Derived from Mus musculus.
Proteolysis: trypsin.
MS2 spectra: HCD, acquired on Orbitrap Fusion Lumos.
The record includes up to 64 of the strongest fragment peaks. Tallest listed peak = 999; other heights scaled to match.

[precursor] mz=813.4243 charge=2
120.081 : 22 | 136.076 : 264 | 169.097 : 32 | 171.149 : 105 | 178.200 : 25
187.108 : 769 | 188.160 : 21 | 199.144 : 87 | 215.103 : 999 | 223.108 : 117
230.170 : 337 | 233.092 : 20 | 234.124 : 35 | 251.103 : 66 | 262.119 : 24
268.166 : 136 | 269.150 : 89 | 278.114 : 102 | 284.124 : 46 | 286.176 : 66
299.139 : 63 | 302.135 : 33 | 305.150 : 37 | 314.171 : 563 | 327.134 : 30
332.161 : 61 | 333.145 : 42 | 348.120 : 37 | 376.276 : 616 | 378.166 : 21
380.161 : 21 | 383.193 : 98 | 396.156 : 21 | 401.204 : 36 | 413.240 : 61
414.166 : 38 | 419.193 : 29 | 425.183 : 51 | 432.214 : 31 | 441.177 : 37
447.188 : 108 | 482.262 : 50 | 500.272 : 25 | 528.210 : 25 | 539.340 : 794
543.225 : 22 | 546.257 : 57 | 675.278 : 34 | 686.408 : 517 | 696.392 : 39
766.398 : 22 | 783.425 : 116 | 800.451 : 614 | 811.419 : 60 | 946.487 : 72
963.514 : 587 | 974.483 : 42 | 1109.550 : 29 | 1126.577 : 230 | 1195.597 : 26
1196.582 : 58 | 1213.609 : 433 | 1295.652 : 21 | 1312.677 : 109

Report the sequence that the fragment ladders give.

The neutral mass of the precursor (m/z 813.4243, 2+) is 1624.834 Da.

Series: y; read from: C-terminus; start: water plus a proton (19.018):
y1 376.276: +357.258 = K(+229.16)
y2 539.340: +163.064 = Y
y3 686.408: +147.068 = F
y4 800.451: +114.043 = N
y5 963.514: +163.063 = Y
y6 1126.577: +163.063 = Y
y7 1213.609: +87.032 = S
y8 1312.677: +99.068 = V
Delta (MH+ - last y): 313.16 = residues left unassigned

b ions, from the N-terminus, starting at a proton (1.007):
b2 215.103: +214.096 = a gap that fits D + V (order open)
b3 314.171: +99.068 = V
b4 413.240: +99.069 = V
b5 500.272: +87.032 = S

Sequence with mass gaps: <214.096>VVSYYNFYK[TMT6plex].

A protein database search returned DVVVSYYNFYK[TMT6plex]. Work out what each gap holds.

The gap of 214.096 is DV, calculated 214.095.
Total: 1624.834 Da calculated, 1624.834 Da from the precursor.

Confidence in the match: confident, 99%
Identified fragments: 376.28 y1; 539.34 y2; 686.41 y3; 800.45 y4; 963.51 y5; 482.26 y5 2+; 1126.58 y6; 1213.61 y7; 1312.68 y8; 215.10 b2; 314.17 b3; 413.24 b4; 500.27 b5; 783.43 y4-NH3; 946.49 y5-NH3; 1109.55 y6-NH3; 1195.60 y7-H2O; 1196.58 y7-NH3; 1295.65 y8-NH3; 187.11 a2; 286.18 a3; 171.15 VV-CO internal; 199.14 VV internal; 223.11 SY-CO internal; 233.09 SY-H2O internal; 234.12 NF-CO internal; 251.10 SY internal; 262.12 NF internal; 278.11 YN internal; 299.14 YY-CO internal; 327.13 YY internal; 396.16 SYY-H2O internal; 414.17 SYY internal; 425.18 YNF internal; 441.18 YYN internal; 528.21 SYYN internal; 120.08 imm F; 136.08 imm Y; 230.17 tag ion